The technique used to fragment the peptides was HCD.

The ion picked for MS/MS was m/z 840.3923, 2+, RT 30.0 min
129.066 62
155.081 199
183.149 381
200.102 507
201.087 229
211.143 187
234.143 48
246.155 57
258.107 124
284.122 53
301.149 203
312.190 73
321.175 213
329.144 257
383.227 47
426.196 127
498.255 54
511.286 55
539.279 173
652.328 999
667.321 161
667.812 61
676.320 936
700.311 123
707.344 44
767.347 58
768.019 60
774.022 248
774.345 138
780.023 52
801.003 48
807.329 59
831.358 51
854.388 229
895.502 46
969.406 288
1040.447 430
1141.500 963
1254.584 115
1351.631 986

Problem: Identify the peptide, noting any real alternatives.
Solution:
* AGAEPITADSDPAYSSK (very high, 99%)

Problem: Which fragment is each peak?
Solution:
129.066	b2
183.149	internal PI-CO
200.102	b3
201.087	internal AE
211.143	internal PI
234.143	y2
258.107	internal GAE
284.122	internal DPA
301.149	a4
312.190	internal PIT
321.175	y3
329.144	b4
383.227	internal PITA
426.196	b5
498.255	internal PITAD
511.286	a6
539.279	b6
652.328	y6
667.321	y13-H2O++
667.812	y13-NH3++
676.320	y13++
767.347	y7
854.388	y8
969.406	y9
1040.447	y10
1141.500	y11
1254.584	y12
1351.631	y13

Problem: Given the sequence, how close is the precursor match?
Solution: m/z (calc) = 840.3916; error = +0.9 ppm.

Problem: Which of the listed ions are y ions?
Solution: y2, y3, y6, y7, y8, y9, y10, y11, y12 and y13.

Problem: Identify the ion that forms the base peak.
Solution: At m/z 652.328: y6, corresponding to the last 6 residues (PAYSSK), charge 1+.